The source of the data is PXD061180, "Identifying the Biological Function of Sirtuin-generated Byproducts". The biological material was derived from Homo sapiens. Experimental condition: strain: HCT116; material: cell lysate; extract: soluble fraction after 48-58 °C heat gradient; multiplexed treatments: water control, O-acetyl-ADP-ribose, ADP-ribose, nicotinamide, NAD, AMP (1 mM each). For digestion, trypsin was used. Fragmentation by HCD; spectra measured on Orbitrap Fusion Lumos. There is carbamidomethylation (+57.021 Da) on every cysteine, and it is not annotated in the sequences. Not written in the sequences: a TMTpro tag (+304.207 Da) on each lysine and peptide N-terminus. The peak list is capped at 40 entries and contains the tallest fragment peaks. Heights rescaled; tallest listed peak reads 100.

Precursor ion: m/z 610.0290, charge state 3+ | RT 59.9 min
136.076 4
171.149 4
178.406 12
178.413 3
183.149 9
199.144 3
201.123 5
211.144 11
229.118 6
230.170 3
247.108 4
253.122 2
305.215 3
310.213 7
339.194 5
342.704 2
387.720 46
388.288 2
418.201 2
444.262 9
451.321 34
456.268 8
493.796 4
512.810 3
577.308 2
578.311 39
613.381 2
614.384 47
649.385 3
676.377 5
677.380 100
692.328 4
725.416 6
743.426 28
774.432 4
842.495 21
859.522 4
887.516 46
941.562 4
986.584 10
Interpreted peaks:
- y1+ +K, 451.321
- y2+ +Y, 614.384
- y3+ +E, 743.426
- y4+ +V, 842.495
- y5+ +V, 941.562
- b3+ +SAD, 578.311
- b4+ +V, 677.380
- b5+ +P, 774.432
- b6+ +L, 887.516
- b7+ +V, 986.584
- y3-H2O+, 725.416
- a4+, 649.385
- a6+, 859.522
- internal-VV-CO, 171.149
- internal-PL-CO, 183.149
- internal-VV, 199.144
- internal-VE-CO, 201.123
- internal-PL, 211.144
- internal-VE, 229.118
- internal-VPL, 310.213
- imm(Y), 136.076
- whole tag, 305.215
Possible identities:
1) SADVPLVVEYK (firm)
Modified residues: only the fixed ones; Monoisotopic mass: 1827.0639 Da; Cleavages seen: 8 of 10; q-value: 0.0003; Organism: Homo sapiens; Observed mass: 1827.065 Da